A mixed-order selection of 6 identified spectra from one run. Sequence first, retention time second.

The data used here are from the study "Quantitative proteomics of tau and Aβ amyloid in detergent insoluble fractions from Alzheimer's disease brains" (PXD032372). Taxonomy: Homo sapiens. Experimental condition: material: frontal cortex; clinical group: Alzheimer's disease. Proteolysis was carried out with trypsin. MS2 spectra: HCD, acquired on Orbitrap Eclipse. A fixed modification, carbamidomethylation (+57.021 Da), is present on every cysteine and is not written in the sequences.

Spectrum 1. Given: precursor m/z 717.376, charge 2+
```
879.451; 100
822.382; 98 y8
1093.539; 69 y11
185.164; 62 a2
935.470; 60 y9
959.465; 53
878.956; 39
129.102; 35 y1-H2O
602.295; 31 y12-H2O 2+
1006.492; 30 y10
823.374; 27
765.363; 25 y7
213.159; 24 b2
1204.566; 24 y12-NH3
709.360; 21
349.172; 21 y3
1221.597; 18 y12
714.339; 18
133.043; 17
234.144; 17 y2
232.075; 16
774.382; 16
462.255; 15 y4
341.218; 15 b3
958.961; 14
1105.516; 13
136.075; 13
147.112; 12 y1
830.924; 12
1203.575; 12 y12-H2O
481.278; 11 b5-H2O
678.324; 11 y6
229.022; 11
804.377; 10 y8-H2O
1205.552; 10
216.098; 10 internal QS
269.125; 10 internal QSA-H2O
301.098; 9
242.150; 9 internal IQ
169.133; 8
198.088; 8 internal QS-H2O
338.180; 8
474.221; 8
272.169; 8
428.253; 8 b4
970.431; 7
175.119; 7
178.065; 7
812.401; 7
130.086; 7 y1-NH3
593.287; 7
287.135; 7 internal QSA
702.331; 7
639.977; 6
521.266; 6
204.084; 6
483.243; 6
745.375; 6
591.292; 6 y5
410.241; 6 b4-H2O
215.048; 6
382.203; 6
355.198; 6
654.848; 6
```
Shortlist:
  VIQSALGSSEIDSK	99%
RT (min): 48.4

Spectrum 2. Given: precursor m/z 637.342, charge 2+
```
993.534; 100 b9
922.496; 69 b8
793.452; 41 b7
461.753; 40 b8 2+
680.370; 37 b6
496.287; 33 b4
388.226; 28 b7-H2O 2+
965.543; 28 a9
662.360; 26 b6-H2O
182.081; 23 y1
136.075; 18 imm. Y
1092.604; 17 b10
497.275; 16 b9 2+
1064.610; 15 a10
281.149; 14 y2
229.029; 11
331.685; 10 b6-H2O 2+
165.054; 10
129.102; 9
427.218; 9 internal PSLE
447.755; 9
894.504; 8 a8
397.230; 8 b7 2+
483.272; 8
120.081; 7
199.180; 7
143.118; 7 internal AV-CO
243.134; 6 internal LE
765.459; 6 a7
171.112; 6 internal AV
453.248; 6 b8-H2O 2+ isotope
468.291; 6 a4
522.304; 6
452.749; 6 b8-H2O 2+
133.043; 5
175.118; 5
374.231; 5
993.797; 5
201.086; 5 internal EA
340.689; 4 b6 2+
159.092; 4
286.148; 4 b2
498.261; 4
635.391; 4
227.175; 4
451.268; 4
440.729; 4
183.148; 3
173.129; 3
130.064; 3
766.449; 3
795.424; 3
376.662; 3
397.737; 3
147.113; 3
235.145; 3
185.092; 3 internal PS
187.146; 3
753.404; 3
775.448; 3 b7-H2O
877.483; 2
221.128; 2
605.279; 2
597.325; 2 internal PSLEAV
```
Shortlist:
  REPLPSLEAVY	99%
RT (min): 76.6

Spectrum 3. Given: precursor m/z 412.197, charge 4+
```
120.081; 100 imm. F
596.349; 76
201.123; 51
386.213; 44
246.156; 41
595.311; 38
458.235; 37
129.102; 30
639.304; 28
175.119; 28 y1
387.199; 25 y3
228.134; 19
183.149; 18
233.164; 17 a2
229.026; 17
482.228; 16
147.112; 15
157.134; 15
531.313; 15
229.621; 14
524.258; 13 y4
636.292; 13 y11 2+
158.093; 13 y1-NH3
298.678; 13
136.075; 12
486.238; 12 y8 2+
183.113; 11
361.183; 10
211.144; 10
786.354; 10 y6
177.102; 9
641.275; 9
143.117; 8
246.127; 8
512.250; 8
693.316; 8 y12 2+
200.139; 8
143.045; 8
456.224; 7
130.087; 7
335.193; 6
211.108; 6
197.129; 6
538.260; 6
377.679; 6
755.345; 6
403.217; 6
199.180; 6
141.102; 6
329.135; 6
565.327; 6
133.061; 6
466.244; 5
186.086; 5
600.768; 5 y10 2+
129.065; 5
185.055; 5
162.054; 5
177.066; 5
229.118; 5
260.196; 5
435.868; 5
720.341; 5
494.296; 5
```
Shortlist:
  FLNANDGKFDHPDR	99%
RT (min): 36.7

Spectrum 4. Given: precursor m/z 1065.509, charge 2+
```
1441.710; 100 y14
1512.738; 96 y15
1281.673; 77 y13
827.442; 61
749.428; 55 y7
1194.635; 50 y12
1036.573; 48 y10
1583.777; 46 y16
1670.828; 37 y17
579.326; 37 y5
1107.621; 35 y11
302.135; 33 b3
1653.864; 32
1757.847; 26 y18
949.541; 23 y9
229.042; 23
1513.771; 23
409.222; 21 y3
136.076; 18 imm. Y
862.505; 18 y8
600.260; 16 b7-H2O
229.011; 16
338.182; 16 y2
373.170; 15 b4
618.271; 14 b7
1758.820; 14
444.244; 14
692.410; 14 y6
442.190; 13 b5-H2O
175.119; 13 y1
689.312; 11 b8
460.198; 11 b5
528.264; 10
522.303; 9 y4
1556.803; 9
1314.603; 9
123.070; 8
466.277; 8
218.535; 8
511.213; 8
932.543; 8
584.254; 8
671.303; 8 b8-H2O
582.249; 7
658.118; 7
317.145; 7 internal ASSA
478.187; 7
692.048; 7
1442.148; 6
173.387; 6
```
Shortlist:
  SN[+0.9840]VASSAACSSASSLGLGLAYR	98%
RT (min): 80.2

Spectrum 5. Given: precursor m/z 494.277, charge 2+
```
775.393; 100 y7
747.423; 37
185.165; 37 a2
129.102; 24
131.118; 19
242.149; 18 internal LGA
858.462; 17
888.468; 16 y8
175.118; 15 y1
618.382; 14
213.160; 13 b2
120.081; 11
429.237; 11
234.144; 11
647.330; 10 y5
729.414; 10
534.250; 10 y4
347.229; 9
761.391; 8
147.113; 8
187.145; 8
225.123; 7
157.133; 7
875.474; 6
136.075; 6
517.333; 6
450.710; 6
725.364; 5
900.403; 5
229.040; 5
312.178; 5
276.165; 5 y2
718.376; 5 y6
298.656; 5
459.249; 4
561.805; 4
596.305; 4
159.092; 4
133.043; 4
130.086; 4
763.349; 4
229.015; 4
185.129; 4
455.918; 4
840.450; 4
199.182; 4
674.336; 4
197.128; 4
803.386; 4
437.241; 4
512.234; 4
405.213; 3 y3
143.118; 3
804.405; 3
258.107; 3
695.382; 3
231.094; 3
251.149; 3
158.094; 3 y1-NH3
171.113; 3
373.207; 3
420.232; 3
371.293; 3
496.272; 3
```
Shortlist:
  VLGALEETR	99%
RT (min): 43.5

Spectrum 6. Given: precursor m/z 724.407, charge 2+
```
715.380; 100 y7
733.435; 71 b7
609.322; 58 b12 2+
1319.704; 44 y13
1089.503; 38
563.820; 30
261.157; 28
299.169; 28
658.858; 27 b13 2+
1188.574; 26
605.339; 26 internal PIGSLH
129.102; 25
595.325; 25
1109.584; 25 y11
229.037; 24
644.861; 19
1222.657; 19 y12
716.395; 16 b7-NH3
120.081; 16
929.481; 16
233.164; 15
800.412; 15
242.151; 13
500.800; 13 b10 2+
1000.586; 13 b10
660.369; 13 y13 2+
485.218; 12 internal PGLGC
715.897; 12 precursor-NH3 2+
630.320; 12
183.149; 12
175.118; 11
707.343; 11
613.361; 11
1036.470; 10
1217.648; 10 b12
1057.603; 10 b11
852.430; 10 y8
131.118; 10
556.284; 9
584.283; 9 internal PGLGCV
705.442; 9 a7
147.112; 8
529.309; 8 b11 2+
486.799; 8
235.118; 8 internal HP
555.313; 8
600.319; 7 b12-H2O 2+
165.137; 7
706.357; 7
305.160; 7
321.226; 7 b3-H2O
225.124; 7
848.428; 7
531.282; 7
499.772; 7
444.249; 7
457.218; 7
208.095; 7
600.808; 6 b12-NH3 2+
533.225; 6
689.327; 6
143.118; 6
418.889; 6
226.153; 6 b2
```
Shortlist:
  KPIGSLHPGLGCVL	99%
RT (min): 63.0